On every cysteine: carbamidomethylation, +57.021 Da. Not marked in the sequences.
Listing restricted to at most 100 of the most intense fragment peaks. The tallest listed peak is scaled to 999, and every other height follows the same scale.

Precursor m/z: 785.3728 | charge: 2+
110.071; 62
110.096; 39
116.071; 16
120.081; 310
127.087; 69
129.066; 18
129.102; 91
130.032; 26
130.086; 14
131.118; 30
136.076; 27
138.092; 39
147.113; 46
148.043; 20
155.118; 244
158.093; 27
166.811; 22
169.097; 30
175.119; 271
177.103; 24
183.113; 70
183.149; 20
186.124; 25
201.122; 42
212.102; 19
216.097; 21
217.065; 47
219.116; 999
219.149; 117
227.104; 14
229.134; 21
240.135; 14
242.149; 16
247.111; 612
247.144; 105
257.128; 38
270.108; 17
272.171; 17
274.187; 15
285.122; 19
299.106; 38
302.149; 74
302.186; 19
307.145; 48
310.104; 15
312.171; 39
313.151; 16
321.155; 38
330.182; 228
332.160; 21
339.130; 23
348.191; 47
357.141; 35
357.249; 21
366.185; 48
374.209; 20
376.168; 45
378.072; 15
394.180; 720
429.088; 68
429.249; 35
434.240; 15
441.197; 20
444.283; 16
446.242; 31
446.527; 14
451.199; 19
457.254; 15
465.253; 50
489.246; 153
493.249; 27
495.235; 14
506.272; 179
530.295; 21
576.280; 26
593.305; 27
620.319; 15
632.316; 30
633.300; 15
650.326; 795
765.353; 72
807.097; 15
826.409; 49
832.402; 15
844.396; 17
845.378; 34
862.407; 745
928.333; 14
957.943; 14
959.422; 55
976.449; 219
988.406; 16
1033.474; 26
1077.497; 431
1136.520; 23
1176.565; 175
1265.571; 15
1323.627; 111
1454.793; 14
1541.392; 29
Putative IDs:
* M(+15.99)VFVTNPDGSPAYR (confident)
Chemical formula: C69H104N18O22S
Monoisotopic mass: 1568.7293 Da
Matched intensity: 80%
Bonds covered: 10 of 13
Source protein: Complement C3 (C3, P01024)
Species: Homo sapiens
Stretches of unproven order: M1-V2, P11-Y13
Matched peaks: {"y1": 175.119, "y4": 506.272, "y5": 593.305, "y6": 650.326, "y7": 765.353, "y8": 862.407, "y9": 976.449, "y10": 1077.497, "y11": 1176.565, "y12": 1323.627, "b2": 247.111, "b3": 394.180, "b4": 493.249, "y1-NH3": 158.093, "y2-NH3": 321.155, "y4-NH3": 489.246, "y6-H2O": 632.316, "y6-NH3": 633.300, "y8-H2O": 844.396, "y8-NH3": 845.378, "b2-CH4SO": 183.113, "b3-CH4SO": 330.182, "b3-H2O": 376.168, "b4-CH4SO": 429.249, "b5-CH4SO": 530.295, "b5-H2O": 576.280, "b9-H2O": 959.422, "a2": 219.116, "a3": 366.185, "a4": 465.253, "internal PA": 169.097, "internal VT": 201.122, "internal NP": 212.102, "internal TN": 216.097, "internal VF-CO": 219.149, "internal VF": 247.144, "internal PDG": 270.108, "internal TNP": 313.151, "internal PAY": 332.160, "internal FVT": 348.191, "internal PDGS": 357.141, "imm(F)": 120.081, "imm(Y)": 136.076}

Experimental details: Species: Homo sapiens. Sample conditions: clinical group: histologically normal; time: adult; material: monocytes; extract: SDS-PAGE gel protein fractionation; method: gel fractionation, LTQ Orbitrap Velos; fraction: 18. The spectra were recorded with HCD fragmentation.